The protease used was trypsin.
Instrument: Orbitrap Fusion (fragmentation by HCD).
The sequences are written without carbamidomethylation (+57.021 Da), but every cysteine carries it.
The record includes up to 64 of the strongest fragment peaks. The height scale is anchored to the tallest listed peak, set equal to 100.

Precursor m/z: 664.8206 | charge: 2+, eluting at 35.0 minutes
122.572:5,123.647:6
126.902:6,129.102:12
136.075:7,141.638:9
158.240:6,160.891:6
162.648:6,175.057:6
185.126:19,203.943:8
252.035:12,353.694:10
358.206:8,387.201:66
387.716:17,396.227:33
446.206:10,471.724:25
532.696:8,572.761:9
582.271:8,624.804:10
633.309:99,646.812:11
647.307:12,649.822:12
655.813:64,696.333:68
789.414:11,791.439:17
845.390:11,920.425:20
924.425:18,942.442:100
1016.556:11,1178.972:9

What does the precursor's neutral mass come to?
1327.627 Da [(m/z − 1.00728) × 2].

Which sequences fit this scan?
YGR[+10.0083]PPDSHHSR[+10.0083]
ID confidence: secure, 99%

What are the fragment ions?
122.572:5 [?],123.647:6 [?]
126.902:6 [?],129.102:12 [?]
136.075:7 [immonium Y],141.638:9 [?]
158.240:6 [?],160.891:6 [?]
162.648:6 [?],175.057:6 [?]
185.126:19 [y1],203.943:8 [?]
252.035:12 [?],353.694:10 [?]
358.206:8 [?],387.201:66 [b3]
387.716:17 [?],396.227:33 [?]
446.206:10 [?],471.724:25 [y8++]
532.696:8 [?],572.761:9 [b10++]
582.271:8 [?],624.804:10 [?]
633.309:99 [y5],646.812:11 [?]
647.307:12 [?],649.822:12 [?]
655.813:64 [precursor-H2O++],696.333:68 [b6]
789.414:11 [?],791.439:17 [?]
845.390:11 [y7],920.425:20 [b8]
924.425:18 [y8-H2O],942.442:100 [y8]
1016.556:11 [?],1178.972:9 [?]

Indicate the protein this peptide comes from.
Serine/arginine-rich splicing factor 2 (SRSF2, Q01130), residues 92 to 102.

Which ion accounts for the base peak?
m/z 942.442 = y8; the last 8 residues (PPDSHHSR), charge 1+.

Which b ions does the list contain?
b3, b6, b8 and b10.